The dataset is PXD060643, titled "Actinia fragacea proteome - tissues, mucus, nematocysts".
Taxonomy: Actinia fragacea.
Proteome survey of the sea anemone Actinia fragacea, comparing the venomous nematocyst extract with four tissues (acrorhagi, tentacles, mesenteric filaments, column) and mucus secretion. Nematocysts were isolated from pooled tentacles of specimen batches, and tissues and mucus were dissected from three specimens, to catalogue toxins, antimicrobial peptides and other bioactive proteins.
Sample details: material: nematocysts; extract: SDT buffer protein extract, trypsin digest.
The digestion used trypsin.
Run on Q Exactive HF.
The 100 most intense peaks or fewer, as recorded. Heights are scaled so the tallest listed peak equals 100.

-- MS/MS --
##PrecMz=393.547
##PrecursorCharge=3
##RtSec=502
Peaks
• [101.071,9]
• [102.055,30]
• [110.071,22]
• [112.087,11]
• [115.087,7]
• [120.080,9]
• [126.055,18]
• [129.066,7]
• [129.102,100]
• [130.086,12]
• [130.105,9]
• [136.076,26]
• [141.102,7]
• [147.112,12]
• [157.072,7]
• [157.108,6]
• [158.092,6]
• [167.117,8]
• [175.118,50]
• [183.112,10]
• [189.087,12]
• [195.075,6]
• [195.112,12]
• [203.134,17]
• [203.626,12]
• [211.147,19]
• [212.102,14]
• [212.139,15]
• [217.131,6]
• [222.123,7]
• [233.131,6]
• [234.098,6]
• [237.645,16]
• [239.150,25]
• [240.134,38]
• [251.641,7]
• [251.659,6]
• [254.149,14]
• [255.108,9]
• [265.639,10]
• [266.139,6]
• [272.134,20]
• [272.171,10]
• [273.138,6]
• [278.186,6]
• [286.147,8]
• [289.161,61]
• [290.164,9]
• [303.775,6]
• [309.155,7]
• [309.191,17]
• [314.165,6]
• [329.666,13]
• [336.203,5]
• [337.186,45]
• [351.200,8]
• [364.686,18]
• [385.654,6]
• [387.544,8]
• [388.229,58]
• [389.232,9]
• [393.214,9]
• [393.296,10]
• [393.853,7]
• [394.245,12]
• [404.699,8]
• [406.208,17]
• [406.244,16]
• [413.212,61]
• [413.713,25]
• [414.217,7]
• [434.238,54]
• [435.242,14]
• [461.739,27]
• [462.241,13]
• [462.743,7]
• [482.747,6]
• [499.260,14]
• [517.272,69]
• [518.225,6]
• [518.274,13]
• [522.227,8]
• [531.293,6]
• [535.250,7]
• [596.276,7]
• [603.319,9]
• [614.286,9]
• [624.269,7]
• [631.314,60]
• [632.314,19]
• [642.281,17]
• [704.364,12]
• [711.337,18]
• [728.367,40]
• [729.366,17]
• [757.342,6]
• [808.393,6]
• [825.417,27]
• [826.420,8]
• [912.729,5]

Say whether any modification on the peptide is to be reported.
Negative.

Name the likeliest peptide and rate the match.
QKPPPNEVNR - 99%

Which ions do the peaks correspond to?
101.071 a1; 102.055 imm E; 112.087 imm R-NH3; 120.080 b2-H2O(2+); 157.108 y1-H2O; 158.092 y1-NH3; 167.117 internal PP-CO; 175.118 y1; 195.112 internal PP; 212.102 internal PN; 217.131 b4-H2O(2+); 239.150 b2-H2O; 240.134 b2-NH3; 272.134 y2-NH3; 273.138 y2-NH3 iso1; 289.161 y2; 290.164 y2 iso1; 309.155 internal PPN; 336.203 b3-H2O; 337.186 b3-NH3; 364.686 y6(2+); 387.544 prec-H2O(3+); 388.229 y3; 389.232 y3 iso1; 404.699 y7-NH3(2+); 406.208 internal PPPN; 413.212 y7(2+); 413.713 y7(2+) iso1; 414.217 y7(2+) iso2; 434.238 b4-NH3; 435.242 b4-NH3 iso1; 461.739 y8(2+); 462.241 y8(2+) iso1; 462.743 y8(2+) iso2; 499.260 y4-H2O; 517.272 y4; 518.274 y4 iso1; 531.293 b5-NH3; 535.250 internal PPPNE; 614.286 y5-NH3; 631.314 y5; 632.314 y5 iso1; 711.337 y6-NH3; 728.367 y6; 729.366 y6 iso1; 808.393 y7-NH3; 825.417 y7; 826.420 y7 iso1